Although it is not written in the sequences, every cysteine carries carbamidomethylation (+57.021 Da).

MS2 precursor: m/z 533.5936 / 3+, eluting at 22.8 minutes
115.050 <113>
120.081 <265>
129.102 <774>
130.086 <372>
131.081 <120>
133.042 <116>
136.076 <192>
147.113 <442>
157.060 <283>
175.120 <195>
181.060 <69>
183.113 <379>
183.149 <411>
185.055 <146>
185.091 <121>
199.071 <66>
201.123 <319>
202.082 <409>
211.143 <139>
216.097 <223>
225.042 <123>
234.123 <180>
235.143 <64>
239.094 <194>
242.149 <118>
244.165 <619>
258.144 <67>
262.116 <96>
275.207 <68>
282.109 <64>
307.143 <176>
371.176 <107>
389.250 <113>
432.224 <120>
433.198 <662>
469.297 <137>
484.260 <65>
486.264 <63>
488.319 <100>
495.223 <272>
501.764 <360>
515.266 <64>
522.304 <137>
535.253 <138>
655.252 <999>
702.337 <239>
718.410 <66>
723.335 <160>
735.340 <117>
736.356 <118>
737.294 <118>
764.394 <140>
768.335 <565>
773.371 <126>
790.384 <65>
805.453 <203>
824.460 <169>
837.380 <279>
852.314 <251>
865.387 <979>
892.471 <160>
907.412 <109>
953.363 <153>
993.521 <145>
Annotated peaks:
- Imm-F, 120.081
- y(1)-H2O, 129.102
- y(1)-NH3, 130.086
- y(1), 147.113
- b(2)-NH3, 199.071
- b(2), 216.097
- y(2), 275.207
- y(3), 389.250
- y(4), 488.319
- y(6), 718.410
- y(8), 892.471
- y(9), 993.521
Call: SQNFETSSTEVNKK 99%
Chemical formula: C66H107N19O27
Calculated monoisotopic mass: 1597.7584 Da
Share of listed intensity explained: 19%
Bonds covered: 8 of 13
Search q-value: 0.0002
Protein: Kinesin-like protein (MEDL_40370, A0A8S3TA02)
Protein positions: 621-634
Order taken from the database: S1-Q2, N3-E5, T9-E10

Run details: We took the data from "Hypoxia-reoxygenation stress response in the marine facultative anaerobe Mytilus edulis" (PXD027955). This one is from Mytilus edulis. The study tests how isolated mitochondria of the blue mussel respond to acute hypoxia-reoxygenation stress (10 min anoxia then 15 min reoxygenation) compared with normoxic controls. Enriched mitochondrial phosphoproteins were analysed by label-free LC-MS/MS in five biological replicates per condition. Conditions of this sample: material: digestive gland mitochondria; extract: phosphoprotein enrichment; treatment: normoxic control. The proteins were cleaved with trypsin. Acquisition was done on Q Exactive.